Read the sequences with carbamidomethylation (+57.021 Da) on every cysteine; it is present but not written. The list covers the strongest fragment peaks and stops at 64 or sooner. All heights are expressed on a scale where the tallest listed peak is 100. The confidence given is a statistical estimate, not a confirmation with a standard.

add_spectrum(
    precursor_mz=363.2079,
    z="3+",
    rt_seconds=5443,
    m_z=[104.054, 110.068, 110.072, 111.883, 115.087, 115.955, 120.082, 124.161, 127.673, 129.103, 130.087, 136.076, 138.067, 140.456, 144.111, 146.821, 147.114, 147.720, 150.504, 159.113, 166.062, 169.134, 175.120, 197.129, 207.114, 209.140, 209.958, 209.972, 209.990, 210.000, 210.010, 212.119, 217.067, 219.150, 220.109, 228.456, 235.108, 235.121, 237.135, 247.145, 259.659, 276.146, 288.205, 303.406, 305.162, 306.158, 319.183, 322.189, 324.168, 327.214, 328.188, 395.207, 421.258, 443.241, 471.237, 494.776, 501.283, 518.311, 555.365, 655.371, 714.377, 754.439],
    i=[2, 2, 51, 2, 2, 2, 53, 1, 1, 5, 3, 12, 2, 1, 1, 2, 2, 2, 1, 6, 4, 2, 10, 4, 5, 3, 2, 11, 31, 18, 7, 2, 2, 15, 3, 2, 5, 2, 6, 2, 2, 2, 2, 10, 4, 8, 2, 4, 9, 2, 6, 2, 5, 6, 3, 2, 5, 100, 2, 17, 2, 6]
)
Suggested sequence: VFSVHPVFR
Conf.: 99%
Molecular formula: C53H78N14O11; Calculated monoisotopic mass: 1086.5974 Da; Precursor mass error: +4.1 ppm; Intensity explained: 67%; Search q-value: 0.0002; Precursor neutral mass: 1086.602 Da; Order taken from the database: none
Fragment ions: 110.072 is imm H, 120.082 is imm F, 169.134 is internal-PV-CO, 175.120 is y1, 197.129 is internal-PV, 207.114 is internal-FS-CO, 209.140 is internal-VH-CO, 219.150 is a2, 235.108 is internal-FS, 235.121 is internal-HP, 237.135 is internal-VH, 247.145 is b2, 259.659 is y4²⁺, 305.162 is y2-NH3, 306.158 is internal-SVH-H2O, 322.189 is y2, 324.168 is internal-SVH, 328.188 is y5²⁺, 421.258 is y3, 471.237 is internal-FSVH, 494.776 is y8²⁺, 501.283 is y4-NH3, 518.311 is y4, 655.371 is y5, 754.439 is y6

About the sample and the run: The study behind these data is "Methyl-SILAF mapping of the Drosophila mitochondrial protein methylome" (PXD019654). The sample was prepared from Drosophila melanogaster. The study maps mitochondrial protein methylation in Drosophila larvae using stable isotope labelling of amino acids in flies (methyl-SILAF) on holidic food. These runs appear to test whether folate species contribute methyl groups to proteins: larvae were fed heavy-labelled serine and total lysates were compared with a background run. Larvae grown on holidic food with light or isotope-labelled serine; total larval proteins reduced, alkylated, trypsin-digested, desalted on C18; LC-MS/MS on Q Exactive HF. The digesting enzyme was trypsin. Fragmentation | HCD.